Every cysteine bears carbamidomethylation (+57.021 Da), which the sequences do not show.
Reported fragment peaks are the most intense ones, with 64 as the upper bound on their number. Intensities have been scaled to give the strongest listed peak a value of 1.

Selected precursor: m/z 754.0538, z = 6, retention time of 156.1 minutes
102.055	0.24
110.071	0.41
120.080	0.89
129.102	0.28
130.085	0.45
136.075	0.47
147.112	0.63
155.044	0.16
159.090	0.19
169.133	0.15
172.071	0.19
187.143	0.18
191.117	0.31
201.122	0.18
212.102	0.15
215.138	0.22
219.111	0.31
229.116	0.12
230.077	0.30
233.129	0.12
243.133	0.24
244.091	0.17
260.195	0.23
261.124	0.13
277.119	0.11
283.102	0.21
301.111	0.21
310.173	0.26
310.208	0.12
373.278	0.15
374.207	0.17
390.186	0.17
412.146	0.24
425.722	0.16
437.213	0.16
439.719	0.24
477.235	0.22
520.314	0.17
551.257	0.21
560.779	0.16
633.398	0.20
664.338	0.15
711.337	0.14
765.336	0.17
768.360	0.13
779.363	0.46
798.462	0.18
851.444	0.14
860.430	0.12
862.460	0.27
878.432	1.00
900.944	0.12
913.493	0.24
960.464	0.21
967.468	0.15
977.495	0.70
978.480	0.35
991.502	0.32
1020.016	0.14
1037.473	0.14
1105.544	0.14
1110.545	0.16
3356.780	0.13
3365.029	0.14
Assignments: nothing assigned
Interpretation: unassigned
Observed mass: 4518.279 Da

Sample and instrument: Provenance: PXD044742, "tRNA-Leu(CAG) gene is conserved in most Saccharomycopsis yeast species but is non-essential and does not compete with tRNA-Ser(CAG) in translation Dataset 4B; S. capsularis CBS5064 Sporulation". Sample source (organism): Saccharomycopsis capsularis. Cells scraped from sporulation plates; PreOmics iST lysis, reduction, alkylation, LysC/trypsin digestion, with or without iST fractionation; C18 nanoLC (60 or 180 min) on Q Exactive, data-dependent top-12 HCD. The sample: strain: CBS 5064; material: cells; treatment: sporulation conditions; medium: YM agar; time: 24 days at 25 °C. Digestion protease: trypsin. Setup: Q Exactive, HCD.